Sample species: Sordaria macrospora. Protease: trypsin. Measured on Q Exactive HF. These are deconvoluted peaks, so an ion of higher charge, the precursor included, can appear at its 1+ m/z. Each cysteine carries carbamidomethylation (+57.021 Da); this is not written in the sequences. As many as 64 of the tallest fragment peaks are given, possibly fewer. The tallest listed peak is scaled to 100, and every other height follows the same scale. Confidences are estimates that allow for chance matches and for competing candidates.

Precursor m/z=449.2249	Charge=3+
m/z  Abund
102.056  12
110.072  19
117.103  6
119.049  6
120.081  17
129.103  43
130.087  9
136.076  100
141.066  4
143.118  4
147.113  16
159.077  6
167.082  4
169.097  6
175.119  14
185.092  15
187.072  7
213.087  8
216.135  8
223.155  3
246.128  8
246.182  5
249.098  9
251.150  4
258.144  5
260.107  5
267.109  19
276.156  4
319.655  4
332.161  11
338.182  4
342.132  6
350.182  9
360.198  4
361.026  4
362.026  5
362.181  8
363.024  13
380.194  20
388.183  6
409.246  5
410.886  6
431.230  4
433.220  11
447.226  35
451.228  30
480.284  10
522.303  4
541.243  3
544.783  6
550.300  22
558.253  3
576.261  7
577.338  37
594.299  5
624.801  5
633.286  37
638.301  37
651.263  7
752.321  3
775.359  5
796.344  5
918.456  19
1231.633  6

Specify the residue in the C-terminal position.
K (lysine).

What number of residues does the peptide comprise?
The peptide has 12 residues.

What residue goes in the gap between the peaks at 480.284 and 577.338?
The spacing comes out at 97.054. That corresponds to proline (P), residue mass 97.053.

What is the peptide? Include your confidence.
DPSKPDEPAYVK
Est. probability: 0.99

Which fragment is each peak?
immonium Y: 136.08
y(1)-H2O: 129.10
y(5): 577.34
y(8): 918.46
y(1): 147.11
a(2): 185.09
immonium E: 102.06
int(PAY): 332.16
y(4): 480.28
y(1)-NH3: 130.09
b(2): 213.09
int(PDE): 342.13
y(11)(3+): 410.89
y(3): 409.25
y(2): 246.18
int(PAYV): 431.23